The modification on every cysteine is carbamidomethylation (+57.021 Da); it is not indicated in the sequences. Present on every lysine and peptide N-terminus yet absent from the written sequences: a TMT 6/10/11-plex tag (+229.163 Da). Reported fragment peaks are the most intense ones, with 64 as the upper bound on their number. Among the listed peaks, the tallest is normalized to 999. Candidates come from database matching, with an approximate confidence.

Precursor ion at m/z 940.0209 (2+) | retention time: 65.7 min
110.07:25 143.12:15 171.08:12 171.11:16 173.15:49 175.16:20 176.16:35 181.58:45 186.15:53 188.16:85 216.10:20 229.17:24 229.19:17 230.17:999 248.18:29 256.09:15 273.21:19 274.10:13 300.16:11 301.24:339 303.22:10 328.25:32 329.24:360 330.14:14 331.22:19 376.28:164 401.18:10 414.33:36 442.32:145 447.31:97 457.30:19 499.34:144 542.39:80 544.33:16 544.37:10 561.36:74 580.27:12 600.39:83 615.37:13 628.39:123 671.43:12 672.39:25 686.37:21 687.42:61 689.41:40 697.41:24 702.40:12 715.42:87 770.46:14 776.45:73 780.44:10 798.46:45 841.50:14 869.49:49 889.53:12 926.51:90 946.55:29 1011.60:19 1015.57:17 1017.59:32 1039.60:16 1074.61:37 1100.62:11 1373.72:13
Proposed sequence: VLGESM[Oxidation]AGISQNAK, probability 99%
Mods: oxidation on M6; Theoretical neutral mass: 1878.0286 Da; Matched intensity: 81%; Bonds covered: 13 of 13; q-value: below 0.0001
Fragment ions:
int(LG-28) 143.12
int(LG) 171.11
int(SQ) 216.10
intact tag 230.17
int(GES-18) 256.09
int(GES) 274.10
int(LGE) 300.16
a1 301.24
b1 329.24
int(SQN) 330.14
y1 376.28
int(SQNA) 401.18
a2 414.33
b2 442.32
y2 447.31
b3 499.34
y3-17 544.33
y3 561.36
a4 600.39
b4 628.39
y4-17 672.39
a5 687.42
y4 689.41
b5-18 697.41
b5 715.42
y5 776.45
b6-64 798.46
b7-64 869.49
y6 889.53
b8-64 926.51
y7 946.55
y8 1017.59
b9-64 1039.60
y9-64 1100.62
y12-64 1373.72

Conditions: organism=Mus musculus. Sample details: strain: C57BL/6J background; material: hippocampus; time: postnatal day 20; extract: total proteome (phospho-enrichment flow-through), high-pH reversed-phase fraction; tmt mix: 5 control and 5 Ndr1/2 double knockout hippocampi; fraction: high-pH fraction 4. enzyme=trypsin. Spectra were acquired by HCD fragmentation; the instrument was Orbitrap Eclipse.